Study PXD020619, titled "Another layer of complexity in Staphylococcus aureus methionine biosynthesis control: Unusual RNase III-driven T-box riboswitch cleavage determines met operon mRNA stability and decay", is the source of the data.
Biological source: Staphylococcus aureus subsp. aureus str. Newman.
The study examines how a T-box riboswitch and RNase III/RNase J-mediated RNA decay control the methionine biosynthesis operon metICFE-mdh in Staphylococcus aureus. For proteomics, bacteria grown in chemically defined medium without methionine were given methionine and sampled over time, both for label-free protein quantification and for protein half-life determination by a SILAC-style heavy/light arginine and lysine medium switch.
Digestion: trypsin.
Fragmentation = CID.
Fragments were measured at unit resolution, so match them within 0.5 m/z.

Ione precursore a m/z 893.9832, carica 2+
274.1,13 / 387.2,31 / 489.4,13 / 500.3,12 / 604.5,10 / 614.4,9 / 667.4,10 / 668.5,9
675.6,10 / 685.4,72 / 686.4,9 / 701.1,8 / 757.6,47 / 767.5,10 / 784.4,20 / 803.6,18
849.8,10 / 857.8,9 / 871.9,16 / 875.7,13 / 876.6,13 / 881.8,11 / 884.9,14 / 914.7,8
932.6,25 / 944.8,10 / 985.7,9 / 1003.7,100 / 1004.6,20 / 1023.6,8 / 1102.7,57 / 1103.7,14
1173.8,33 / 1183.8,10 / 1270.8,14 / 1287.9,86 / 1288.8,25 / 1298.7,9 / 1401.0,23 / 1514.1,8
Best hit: (cam)-TDLINAVAEQADLTKK (prob. 65%) or TD(cam)LINAVAEQADLTKK (prob. 10%)
The doubt is over which residue is modified.
What each peak is under the best match:
b2: 274.1
b3: 387.2
y4: 489.4
b4: 500.3
y5: 604.5
b5: 614.4
b6-H2O: 667.4
y6: 675.6
b6: 685.4
b6 isotope: 686.4
y13²⁺: 701.1
y14²⁺: 757.6
b7-NH3: 767.5
b7: 784.4
y7: 803.6
prec-H2O²⁺: 884.9
y8-H2O: 914.7
y8: 932.6
y9-H2O: 985.7
y9: 1003.7
y9 isotope: 1004.6
y10: 1102.7
y10 isotope: 1103.7
y11: 1173.8
b11: 1183.8
y12-NH3 or a12: 1270.8
y12: 1287.9
y12 isotope: 1288.8
b12: 1298.7
y13: 1401.0
y14: 1514.1